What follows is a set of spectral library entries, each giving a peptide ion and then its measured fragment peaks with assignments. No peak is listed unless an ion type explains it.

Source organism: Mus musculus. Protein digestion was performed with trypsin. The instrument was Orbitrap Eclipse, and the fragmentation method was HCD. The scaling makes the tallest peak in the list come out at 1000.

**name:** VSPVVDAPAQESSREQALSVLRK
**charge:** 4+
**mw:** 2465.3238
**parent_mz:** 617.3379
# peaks
129.102(323) <y1-H2O>; 187.107(251) <b2>; 284.161(293) <b3>; 411.223(246) <internal PVVD>
482.264(459) <internal PVVDA>; 600.333(894) <y16+++>; 602.401(331) <y5>; 624.010(249) <y17+++>
687.396(634) <y12++>; 751.916(1000) <y13++>; 807.435(284) <y14-NH3++>; 815.949(513) <y14++>
851.465(385) <y15++>; 899.993(712) <y16++>; 993.025(458) <y18++>; 1042.551(350) <y19++>
Confidence: 99%

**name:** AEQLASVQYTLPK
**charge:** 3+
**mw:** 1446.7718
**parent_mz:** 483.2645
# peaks
101.071(198) <imm Q>; 102.055(146) <imm E>; 129.102(558) <y1-H2O>; 136.075(570) <imm Y>
147.113(309) <y1>; 173.092(210) <a2>; 201.087(186) <b2>; 226.155(143) <y2-H2O>
244.166(1000) <y2>; 329.146(393) <b3>; 458.297(162) <y4>; 621.360(507) <y5>
732.395(249) <y6-NH3>; 749.419(293) <y6>
Confidence: 99%

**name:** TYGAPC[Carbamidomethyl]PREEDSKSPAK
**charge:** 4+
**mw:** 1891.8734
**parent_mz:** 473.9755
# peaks
129.066(57) <internal GA>; 129.102(267) <y1-H2O>; 130.086(74) <y1-NH3>; 136.075(290) <imm Y>
147.112(109) <y1>; 193.097(68) <internal YG-CO>; 221.092(87) <internal YG>; 230.096(105) <internal PC[Carbamidomethyl]-CO>
237.123(1000) <a2>; 258.091(134) <internal PC[Carbamidomethyl]>; 265.118(77) <b2>; 309.185(103) <y6++>
315.202(214) <y3>; 402.234(140) <y4>; 500.908(671) <y13+++>; 613.314(70) <y11-H2O++>
613.807(61) <y11-NH3++>; 622.317(493) <y11++>; 627.275(52) <internal PREED>; 702.332(204) <y12++>
741.854(59) <y13-H2O++>; 742.352(79) <y13-NH3++>; 750.858(617) <y13++>; 814.892(59) <y15++>
815.388(67) <y15++ M+1>
Confidence: 99%